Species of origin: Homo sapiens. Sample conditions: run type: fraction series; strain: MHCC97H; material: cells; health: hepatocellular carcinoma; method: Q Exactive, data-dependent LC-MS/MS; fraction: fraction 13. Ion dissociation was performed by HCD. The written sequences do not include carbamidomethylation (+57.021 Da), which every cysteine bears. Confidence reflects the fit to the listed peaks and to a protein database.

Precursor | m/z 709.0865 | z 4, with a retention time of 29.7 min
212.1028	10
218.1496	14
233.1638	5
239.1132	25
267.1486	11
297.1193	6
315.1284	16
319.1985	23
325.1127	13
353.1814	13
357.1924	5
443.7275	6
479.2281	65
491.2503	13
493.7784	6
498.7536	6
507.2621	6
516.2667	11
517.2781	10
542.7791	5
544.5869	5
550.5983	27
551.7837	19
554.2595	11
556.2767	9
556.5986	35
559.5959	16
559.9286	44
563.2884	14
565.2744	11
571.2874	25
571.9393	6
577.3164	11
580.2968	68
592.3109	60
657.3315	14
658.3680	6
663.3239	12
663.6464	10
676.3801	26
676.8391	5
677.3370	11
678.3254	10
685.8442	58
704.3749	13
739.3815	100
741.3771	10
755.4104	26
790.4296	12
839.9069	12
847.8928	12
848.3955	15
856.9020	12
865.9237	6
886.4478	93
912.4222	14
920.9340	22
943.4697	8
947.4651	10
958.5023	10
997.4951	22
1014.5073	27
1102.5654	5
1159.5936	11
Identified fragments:
212.1028: int. GPG
218.1496: y(2)
319.1985: y(3)
443.7275: y(7)(2+)
479.2281: y(4)
498.7536: y(8)-H2O(2+)
592.3109: y(5)
678.3254: y(12)-H2O(2+)
739.3815: y(6)
847.8928: y(16)-H2O(2+)
848.3955: y(16)-NH3(2+)
856.9020: y(16)(2+)
886.4478: y(7)
1014.5073: y(8)
Peptide: [Acetyl]-HTGPGILSMANAGPNTNGSQFFICTAK, 90%
Calculated monoisotopic mass: 2832.3323 Da; Precursor error: -5.4 ppm; Share of listed intensity explained: 37%; Species: Homo sapiens; Observed mass: 2832.317 Da